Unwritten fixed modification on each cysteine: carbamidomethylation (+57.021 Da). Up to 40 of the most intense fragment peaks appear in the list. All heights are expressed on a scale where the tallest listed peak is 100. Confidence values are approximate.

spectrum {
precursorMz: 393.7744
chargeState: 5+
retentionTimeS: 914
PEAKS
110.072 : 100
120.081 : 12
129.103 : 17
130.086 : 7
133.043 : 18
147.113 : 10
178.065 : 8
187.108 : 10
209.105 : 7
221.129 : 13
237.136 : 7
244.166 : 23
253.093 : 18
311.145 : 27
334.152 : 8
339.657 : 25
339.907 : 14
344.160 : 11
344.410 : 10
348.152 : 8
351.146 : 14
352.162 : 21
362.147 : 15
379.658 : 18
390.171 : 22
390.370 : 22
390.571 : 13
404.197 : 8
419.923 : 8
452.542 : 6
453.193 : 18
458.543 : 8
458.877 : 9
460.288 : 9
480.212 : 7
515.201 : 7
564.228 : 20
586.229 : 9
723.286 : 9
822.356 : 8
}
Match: HDVM[+31.9898]AHVHTFGHCCPK [90%]
Calculated monoisotopic mass: 1963.8240 Da | Error: +5.9 ppm | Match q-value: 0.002 | Source protein: Adenylosuccinate lyase (ADSL, P30566) | Position in protein: 86-101 | Species: Homo sapiens | Neutral mass: 1963.836 Da | Residues the ladder does not order: H1-D2, M4-A5
Fragment assignments: imm. H 110.072, y2 244.166, prec-H2O^5 390.171, prec-NH3^5 390.370, b3 352.162, y4 564.228, imm. C(cam) 133.043, b2 253.093, y7^2 453.193, y6^2 379.658, y1-H2O 129.103, b6^2 362.147, y5^2 351.146, prec-NH3^5 isotope 390.571, imm. F 120.081, y1 147.113, b6 723.286, b5 586.229, b3-H2O 334.152, y3 404.197, b7 822.356, HV internal 237.136, y1-NH3 130.086, b8^2 480.212, AH internal 209.105

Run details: The material is from Homo sapiens. The peptides result from digestion with trypsin. Instrument: Q Exactive (fragmentation by HCD).